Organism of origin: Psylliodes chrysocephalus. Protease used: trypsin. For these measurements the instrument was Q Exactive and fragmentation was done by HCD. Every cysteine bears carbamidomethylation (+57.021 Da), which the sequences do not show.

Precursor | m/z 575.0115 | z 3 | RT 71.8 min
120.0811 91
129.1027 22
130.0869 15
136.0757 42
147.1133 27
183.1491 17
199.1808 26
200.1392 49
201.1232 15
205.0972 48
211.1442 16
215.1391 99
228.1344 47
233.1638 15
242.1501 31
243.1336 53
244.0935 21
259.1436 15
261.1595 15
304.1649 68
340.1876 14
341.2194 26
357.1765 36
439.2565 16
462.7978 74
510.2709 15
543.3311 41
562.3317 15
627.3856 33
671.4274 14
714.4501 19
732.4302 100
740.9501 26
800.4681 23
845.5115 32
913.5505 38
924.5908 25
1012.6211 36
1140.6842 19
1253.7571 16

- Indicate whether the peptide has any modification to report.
  No, none to report.

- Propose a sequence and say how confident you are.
  LENILQVIEKPWLK
Confidence in the match: confident
Not ruled out: none

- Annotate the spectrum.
  m/z 129.1027: y1-H2O
m/z 130.0869: y1-NH3
m/z 147.1133: y1
m/z 200.1392: internal NI-CO
m/z 215.1391: a2
m/z 228.1344: internal NI
m/z 242.1501: internal LQ
m/z 243.1336: b2
m/z 244.0935: internal EN
m/z 341.2194: internal NIL
m/z 357.1765: b3
m/z 543.3311: y4
m/z 562.3317: y9-NH3^2+
m/z 627.3856: y10^2+
m/z 671.4274: y5
m/z 740.9501: y12^2+
m/z 800.4681: y6
m/z 913.5505: y7
m/z 1012.6211: y8
m/z 1140.6842: y9
m/z 1253.7571: y10

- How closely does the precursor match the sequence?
  m/z calculated: 575.0099. Resulting error: +2.7 ppm.

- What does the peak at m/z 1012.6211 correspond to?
  You are looking at y8 at m/z 1012.6211, which corresponds to the last 8 residues (VIEKPWLK), charge 1+.